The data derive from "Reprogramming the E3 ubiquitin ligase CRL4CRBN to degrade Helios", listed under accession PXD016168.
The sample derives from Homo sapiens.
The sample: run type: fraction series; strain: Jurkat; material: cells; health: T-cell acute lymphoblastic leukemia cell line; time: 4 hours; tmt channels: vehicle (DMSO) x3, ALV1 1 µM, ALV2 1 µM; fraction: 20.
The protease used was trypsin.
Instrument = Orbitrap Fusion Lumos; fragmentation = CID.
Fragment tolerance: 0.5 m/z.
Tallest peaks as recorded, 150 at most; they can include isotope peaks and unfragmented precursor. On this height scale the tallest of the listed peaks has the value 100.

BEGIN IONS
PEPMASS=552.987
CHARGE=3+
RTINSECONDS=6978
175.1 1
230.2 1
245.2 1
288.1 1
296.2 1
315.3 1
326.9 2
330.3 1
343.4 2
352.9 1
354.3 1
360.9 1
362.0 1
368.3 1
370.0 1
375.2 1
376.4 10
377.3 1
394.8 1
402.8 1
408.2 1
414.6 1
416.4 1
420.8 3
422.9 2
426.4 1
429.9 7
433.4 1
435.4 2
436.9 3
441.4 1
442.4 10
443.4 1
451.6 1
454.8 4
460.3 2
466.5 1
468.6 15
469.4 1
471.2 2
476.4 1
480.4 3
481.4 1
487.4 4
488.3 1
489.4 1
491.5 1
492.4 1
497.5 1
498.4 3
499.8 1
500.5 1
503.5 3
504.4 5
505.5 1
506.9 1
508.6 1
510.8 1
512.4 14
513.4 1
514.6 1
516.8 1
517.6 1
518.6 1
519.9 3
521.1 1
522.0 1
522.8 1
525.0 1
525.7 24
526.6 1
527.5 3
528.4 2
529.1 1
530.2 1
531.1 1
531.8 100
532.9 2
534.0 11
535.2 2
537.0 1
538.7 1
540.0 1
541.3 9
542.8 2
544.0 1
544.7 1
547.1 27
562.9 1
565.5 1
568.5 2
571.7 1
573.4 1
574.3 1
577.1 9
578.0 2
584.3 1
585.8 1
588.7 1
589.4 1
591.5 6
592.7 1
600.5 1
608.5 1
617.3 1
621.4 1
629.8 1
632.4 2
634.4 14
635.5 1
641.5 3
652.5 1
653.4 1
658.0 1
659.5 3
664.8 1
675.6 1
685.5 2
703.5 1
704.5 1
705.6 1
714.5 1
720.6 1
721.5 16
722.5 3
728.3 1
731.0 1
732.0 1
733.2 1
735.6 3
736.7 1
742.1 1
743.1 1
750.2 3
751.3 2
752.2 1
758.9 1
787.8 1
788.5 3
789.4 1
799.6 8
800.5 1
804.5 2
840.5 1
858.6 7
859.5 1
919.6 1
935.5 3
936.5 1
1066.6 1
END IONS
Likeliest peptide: [TMT6plex]-IVLPM[Oxidation]HSFAQLR
Posterior probability: 0.99
Not ruled out: none found
Bond coverage: 6 of 11
Protein's organism: Homo sapiens
Precursor neutral mass: 1655.939 Da
Matched peaks: 420.8 [y7-H2O²⁺]; 429.9 [y7²⁺]; 442.4 [b2]; 443.4 [b2 M+1]; 468.6 [b6²⁺]; 487.4 [y4]; 488.3 [y4 M+1]; 512.4 [b7²⁺]; 527.5 [a3]; 547.1 [precursor-H2O³⁺]; 577.1 [b8-H2O²⁺]; 634.4 [y5]; 635.5 [y5 M+1]; 685.5 [b10²⁺]; 721.5 [y6]; 722.5 [y6 M+1]; 799.6 [b5]; 800.5 [b5 M+1]; 858.6 [y7]; 859.5 [y7 M+1]